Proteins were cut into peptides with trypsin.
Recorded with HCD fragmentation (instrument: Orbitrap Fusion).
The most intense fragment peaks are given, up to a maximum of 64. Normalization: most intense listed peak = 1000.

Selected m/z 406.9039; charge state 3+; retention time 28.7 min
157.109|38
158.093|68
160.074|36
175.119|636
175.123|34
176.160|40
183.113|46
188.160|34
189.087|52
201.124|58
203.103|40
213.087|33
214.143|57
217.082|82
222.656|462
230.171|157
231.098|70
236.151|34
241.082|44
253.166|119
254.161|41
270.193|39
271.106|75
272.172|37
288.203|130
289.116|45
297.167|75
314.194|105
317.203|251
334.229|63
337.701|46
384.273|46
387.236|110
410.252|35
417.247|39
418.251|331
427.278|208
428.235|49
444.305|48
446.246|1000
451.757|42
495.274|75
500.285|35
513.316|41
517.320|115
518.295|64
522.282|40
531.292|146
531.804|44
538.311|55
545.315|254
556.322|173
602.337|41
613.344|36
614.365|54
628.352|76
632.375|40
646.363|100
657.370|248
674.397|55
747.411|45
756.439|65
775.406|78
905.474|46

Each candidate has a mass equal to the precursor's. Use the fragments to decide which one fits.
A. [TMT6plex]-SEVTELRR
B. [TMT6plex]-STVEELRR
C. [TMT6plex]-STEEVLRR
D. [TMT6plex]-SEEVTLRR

Result: A, [TMT6plex]-SEVTELRR. Per candidate, the matched b and y ions number 12 for A, 9 for B, 7 for C and 8 for D.

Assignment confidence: 99%
What each peak is: 157.109 (y1-H2O), 158.093 (y1-NH3), 175.119 (y1), 183.113 (internal-VT-H2O), 201.124 (internal-VT), 203.103 (internal-TE-CO), 213.087 (internal-TE-H2O), 214.143 (y3-NH3²⁺), 222.656 (y3²⁺), 230.171 (whole tag), 231.098 (internal-TE), 270.193 (internal-LR), 314.194 (y2-NH3), 317.203 (b1), 337.701 (y5²⁺), 387.236 (y6²⁺), 418.251 (a2), 427.278 (y3-NH3), 428.235 (b2-H2O), 444.305 (y3), 446.246 (b2), 451.757 (y7²⁺), 500.285 (internal-TELR), 517.320 (a3), 545.315 (b3), 556.322 (y4-NH3), 628.352 (b4-H2O), 646.363 (b4), 657.370 (y5-NH3), 674.397 (y5), 747.411 (a5), 756.439 (y6-NH3), 775.406 (b5)